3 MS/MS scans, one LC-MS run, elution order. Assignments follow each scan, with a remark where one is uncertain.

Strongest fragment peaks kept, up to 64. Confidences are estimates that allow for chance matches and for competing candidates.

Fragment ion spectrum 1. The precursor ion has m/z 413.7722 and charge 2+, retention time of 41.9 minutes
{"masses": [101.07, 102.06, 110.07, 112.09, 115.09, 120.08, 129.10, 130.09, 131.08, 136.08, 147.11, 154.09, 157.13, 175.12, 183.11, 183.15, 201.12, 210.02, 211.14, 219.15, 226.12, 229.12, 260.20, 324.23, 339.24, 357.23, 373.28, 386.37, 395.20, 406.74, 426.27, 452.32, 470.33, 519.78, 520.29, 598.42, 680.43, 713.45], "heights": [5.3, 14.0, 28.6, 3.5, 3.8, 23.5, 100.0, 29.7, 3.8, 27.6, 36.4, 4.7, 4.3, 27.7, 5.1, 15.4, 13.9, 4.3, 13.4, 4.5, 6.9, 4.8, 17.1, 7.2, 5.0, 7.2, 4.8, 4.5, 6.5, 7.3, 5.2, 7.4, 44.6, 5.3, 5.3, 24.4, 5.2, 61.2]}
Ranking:
#1 IDKPILK (high)
Fragment assignments: y1-18 129.10, y1-17 130.09, y1 147.11, internal-PI-28 183.15, a2 201.12, internal-PI 211.14, b2 229.12, y2 260.20, internal-PIL 324.23, internal-KPI 339.24, y6^2 357.23, y3 373.28, y4-18 452.32, y4 470.33, y5 598.42, b6 680.43, y6 713.45

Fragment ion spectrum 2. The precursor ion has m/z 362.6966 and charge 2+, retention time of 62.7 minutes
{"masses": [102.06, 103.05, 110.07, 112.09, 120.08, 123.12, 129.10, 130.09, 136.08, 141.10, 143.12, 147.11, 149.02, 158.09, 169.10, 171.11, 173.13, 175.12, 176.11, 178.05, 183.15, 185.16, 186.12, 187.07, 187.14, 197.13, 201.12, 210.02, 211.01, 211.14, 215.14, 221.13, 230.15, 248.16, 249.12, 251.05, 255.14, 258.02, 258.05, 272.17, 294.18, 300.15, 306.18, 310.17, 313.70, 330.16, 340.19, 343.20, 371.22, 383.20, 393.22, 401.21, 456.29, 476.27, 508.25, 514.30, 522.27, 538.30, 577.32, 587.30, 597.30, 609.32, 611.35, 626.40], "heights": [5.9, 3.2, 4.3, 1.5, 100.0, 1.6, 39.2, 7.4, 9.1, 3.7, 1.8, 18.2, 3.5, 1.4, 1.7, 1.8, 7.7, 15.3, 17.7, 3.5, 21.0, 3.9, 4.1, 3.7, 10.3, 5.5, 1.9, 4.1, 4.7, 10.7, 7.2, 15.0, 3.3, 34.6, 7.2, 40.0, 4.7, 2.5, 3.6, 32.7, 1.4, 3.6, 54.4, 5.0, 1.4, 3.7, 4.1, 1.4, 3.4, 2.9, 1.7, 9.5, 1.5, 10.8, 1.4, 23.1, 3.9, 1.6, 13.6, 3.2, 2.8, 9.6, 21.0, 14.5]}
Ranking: unknown

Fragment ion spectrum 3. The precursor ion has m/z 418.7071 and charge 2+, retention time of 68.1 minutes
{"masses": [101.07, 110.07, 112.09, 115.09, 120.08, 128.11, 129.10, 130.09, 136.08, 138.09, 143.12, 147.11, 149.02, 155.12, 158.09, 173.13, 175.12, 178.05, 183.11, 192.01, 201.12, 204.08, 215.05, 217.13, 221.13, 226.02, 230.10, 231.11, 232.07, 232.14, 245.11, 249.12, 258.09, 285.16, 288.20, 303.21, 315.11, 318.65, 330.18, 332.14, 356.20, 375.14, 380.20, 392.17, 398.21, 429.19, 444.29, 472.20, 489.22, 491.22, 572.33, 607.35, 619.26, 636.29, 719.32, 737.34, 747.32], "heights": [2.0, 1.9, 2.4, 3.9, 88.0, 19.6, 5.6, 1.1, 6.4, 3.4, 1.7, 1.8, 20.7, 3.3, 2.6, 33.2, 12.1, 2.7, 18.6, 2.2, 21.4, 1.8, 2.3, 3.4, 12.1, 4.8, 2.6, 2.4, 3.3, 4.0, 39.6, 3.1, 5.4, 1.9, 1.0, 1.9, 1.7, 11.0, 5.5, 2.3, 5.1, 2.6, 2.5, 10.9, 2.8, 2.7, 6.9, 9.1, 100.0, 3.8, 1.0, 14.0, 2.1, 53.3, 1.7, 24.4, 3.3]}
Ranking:
#1 VTFC(+57.02)GPR (moderate)
Fragment assignments: imm. R-17 112.09, imm. F 120.08, y1-17 158.09, a2 173.13, y1 175.12, b2-18 183.11, b2 201.12, internal-TF-28 221.13, internal-TF-18 231.11, y4^2 245.11, internal-TF 249.12, internal-C(+57.02)GP 315.11, y5^2 318.65, b3-18 330.18, y4-17 472.20, y4 489.22, y5-17 619.26, y5 636.29, y6-18 719.32, y6 737.34

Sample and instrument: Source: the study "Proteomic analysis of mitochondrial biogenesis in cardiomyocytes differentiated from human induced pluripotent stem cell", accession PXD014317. The study's record names Homo sapiens and Mus musculus. Experimental condition: material: iPSC-derived cardiomyocytes; time: day 105 of differentiation; extract: mitochondria-enriched protein extract. Digestion of the proteins employed trypsin. The experiment used Q Exactive as its mass spectrometer.